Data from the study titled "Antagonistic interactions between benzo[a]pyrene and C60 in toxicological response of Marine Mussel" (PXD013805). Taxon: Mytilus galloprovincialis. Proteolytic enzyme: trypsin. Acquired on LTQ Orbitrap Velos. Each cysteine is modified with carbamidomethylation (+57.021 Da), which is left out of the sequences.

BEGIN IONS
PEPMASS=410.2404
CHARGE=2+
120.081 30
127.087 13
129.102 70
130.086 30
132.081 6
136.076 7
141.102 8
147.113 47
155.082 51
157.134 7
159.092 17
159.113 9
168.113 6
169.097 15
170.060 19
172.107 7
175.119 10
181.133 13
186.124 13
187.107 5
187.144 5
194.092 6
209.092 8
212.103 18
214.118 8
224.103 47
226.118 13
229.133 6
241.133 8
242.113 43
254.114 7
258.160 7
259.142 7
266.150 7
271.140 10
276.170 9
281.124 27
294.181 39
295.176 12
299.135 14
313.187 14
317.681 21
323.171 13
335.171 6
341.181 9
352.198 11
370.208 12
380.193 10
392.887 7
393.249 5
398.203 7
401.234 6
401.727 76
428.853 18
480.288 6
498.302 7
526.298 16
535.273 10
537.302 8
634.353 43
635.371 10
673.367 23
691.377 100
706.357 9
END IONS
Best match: KGPGSVFK [almost certain]
Chemical formula: C38H62N10O10
Theoretical neutral mass: 818.4650 Da
From protein: Large ribosomal subunit protein uL2 (MGAL_10B002447, A0A8B6C5C7)
Location: 10-17
Taxon: Mytilus galloprovincialis
Interpreted peaks: 147.113 y1 | 294.181 y2 | 393.249 y3 | 537.302 y5 | 634.353 y6 | 317.681 y6++ | 691.377 y7 | 186.124 b2 | 214.118 b5++ | 526.298 b6 | 673.367 b7 | 129.102 y1-H2O | 130.086 y1-NH3 | 276.170 y2-H2O | 168.113 b2-H2O | 169.097 b2-NH3 | 266.150 b3-NH3 | 323.171 b4-NH3 | 498.302 a6 | 401.234 precursor-H2O++ | 401.727 precursor-NH3++ | 127.087 GP-CO internal | 155.082 GP internal | 159.113 SV-CO internal | 187.107 SV internal | 212.103 GPG internal | 224.103 PGS-H2O internal | 242.113 PGS internal | 299.135 GPGS internal | 341.181 PGSV internal | 120.081 immonium F